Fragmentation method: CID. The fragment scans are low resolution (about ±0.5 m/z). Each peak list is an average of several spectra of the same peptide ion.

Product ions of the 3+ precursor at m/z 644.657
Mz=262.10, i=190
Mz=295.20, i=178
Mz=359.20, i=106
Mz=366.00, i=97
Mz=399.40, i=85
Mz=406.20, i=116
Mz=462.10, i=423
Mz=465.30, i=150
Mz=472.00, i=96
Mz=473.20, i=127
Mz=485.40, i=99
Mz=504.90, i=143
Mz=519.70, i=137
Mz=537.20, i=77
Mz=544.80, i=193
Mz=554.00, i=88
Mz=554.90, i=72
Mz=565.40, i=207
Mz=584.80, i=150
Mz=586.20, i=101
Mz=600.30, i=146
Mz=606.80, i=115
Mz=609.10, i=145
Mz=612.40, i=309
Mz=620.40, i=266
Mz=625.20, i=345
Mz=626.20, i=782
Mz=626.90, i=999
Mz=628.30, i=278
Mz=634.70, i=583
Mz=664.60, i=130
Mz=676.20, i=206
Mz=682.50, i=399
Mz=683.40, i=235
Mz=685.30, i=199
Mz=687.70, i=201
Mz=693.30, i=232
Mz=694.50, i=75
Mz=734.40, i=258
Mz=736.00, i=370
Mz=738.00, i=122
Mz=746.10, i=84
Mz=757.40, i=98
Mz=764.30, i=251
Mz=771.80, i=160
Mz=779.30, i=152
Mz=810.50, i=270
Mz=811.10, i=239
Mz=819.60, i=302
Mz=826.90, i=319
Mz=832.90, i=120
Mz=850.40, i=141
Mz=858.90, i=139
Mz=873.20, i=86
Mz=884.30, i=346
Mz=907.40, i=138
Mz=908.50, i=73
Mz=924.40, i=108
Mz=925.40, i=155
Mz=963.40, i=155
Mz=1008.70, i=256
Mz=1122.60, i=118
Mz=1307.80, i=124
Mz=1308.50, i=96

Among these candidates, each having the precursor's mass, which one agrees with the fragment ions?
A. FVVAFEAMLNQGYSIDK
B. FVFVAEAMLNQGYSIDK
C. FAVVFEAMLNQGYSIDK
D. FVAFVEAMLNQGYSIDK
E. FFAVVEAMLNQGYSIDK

Candidate E, FFAVVEAMLNQGYSIDK.

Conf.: 99%
Annotation: y2 = 262.10; b2 = 295.20; b3 = 366.00; y4 = 462.10; b4 = 465.30; b9^2+ = 504.90; y9^2+ = 519.70; y10^2+ = 584.80; y11^2+ = 620.40; y5 = 625.20; b11^2+ = 626.20; y6 = 682.50; y12^2+ = 685.30; b6 = 693.30; y13^2+ = 734.40; b13^2+ = 736.00; b7 = 764.30; b14^2+ = 779.30; y7 or y15-18^2+ = 810.50; y15^2+ = 819.60; b15-18^2+ = 826.90; y8 = 924.40; b10 = 1122.60